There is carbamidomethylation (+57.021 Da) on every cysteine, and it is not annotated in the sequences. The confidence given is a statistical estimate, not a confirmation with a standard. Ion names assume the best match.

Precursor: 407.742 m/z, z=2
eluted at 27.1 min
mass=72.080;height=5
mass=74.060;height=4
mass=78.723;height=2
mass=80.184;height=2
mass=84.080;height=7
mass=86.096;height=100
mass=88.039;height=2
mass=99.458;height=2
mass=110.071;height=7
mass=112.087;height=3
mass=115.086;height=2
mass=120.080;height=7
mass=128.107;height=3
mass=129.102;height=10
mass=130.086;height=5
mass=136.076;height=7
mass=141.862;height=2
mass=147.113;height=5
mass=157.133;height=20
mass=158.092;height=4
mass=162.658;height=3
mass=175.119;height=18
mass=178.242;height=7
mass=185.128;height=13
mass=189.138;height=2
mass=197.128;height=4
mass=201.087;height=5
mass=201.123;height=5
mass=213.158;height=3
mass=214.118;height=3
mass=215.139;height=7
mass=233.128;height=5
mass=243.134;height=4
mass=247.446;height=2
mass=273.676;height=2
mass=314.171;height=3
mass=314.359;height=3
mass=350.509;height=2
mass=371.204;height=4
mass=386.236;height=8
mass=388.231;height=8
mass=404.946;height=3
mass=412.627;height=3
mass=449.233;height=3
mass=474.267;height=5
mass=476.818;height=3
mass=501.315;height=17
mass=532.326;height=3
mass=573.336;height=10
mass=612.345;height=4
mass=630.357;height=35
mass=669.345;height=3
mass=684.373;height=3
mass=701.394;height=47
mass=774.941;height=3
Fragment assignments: {"y1 +R": 175.12, "y3 +NV": 388.23, "y4 +L": 501.32, "y5 +E": 630.36, "y6 +A": 701.39, "b2 +IA": 185.13, "b3 +E": 314.17, "y1-NH3": 158.09, "y3-NH3": 371.20, "y5-H2O": 612.35, "y6-NH3": 684.37, "a2": 157.13, "internal AE": 201.09, "internal NV": 214.12, "internal EL-CO": 215.14, "internal EL": 243.13, "V immonium": 72.08, "L/I immonium": 86.10, "R-NH3 immonium": 112.09}
ID: IAELNVR - 98%
Monoisotopic mass: 813.4709 Da
Matched intensity: 67%
Backbone bonds with an ion: 5 of 6
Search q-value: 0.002
Observed mass: 813.469 Da

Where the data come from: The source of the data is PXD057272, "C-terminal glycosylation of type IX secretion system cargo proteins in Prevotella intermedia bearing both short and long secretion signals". In terms of species, the sample is from Prevotella intermedia ATCC 25611 = DSM 20706. Sample conditions: strain: ATCC 25611; medium: brain-heart infusion and tryptic soy broth with hemin, vitamin K and cysteine; time: 24 h growth. Peptides were generated by digestion with trypsin. Mass spectrometer: Orbitrap Fusion Lumos.